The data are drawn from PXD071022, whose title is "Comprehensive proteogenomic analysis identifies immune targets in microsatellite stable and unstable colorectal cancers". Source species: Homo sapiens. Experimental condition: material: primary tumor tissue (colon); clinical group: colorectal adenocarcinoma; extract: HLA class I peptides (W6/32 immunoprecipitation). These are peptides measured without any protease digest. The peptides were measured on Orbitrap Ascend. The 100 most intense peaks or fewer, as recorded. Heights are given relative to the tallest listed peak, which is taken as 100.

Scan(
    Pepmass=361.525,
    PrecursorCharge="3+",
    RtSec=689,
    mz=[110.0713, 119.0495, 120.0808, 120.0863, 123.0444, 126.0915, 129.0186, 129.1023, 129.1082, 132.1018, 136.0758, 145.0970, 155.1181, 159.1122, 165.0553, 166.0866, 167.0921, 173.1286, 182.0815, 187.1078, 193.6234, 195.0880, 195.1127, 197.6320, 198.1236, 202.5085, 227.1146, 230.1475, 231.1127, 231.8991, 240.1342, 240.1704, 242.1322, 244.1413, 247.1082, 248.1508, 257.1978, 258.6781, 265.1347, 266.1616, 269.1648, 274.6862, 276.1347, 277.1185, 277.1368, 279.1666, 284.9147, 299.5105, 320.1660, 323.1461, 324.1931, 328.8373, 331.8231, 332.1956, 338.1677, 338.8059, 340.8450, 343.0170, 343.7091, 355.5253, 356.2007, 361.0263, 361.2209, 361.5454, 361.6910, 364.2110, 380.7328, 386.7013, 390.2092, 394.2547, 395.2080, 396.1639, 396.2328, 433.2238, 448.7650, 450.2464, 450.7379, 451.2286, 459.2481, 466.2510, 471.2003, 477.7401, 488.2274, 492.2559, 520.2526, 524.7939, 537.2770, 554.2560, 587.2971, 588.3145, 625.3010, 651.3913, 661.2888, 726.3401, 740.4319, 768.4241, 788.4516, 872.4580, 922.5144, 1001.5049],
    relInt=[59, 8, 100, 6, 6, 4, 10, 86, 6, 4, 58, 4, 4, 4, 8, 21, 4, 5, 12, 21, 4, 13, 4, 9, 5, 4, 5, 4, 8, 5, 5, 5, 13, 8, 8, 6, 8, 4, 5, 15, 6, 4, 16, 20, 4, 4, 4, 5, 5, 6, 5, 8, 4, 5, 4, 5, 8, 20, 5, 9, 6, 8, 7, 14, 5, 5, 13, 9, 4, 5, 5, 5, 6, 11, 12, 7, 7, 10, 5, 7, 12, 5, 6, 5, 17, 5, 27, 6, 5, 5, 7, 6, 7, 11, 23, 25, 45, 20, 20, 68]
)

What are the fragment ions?
y1 at 166.0866, y3 at 450.2464, y4 at 537.2770, y8^2 at 477.7401, b2 at 257.1978, b2^2 at 129.1023, b8^2 at 459.2481, y2-H2O at 276.1347, y2-NH3 at 277.1185, y3-NH3 at 433.2238, y4-NH3 at 520.2526, b2-NH3 at 240.1704, b5-NH3^2 at 265.1347, b7-NH3^2 at 386.7013, b8-NH3^2 at 450.7379, parent-H2O^3 at 355.5253, imm F at 120.0808, y1 iso1 at 167.0921, y2-H2O iso1 at 277.1368

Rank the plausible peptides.
KKSSDSRQF (prob. 99%)